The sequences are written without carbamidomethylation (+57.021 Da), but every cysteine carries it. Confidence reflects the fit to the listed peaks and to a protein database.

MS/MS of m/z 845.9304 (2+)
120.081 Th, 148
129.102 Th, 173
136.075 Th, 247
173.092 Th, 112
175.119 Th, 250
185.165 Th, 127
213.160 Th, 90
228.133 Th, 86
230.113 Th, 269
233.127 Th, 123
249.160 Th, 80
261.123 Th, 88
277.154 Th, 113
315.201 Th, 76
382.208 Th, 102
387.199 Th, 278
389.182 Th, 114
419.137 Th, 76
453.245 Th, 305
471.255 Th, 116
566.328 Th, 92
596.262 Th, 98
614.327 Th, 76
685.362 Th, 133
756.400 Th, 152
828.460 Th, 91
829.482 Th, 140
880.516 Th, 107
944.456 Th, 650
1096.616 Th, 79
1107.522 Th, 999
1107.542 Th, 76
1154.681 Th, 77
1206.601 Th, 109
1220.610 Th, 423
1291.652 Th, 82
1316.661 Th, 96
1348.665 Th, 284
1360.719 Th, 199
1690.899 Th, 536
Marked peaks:
175.119	y1
387.199	y3
614.327	y5
685.362	y6
756.400	y7
944.456	y9
1107.522	y10
1220.610	y11
1291.652	y12
1348.665	y13
173.092	b2
230.113	b3
471.255	b6
382.208	b5-H2O
453.245	b6-H2O
566.328	b7-H2O
228.133	NI internal
249.160	IY-CO internal
277.154	IY internal
136.075	imm Y
Leading candidate: TAGLGAIYGMAANIPDR (confident)
Modified residues: none | Monoisotopic mass: 1689.8508 Da | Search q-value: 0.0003 | Neutral mass: 1689.846 Da

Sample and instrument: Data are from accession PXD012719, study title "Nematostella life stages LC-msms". The sample originates from Nematostella vectensis. The proteins were cleaved with trypsin. Spectrometer: Q Exactive. Charge deconvolution was applied to those fragments whose charge was readable.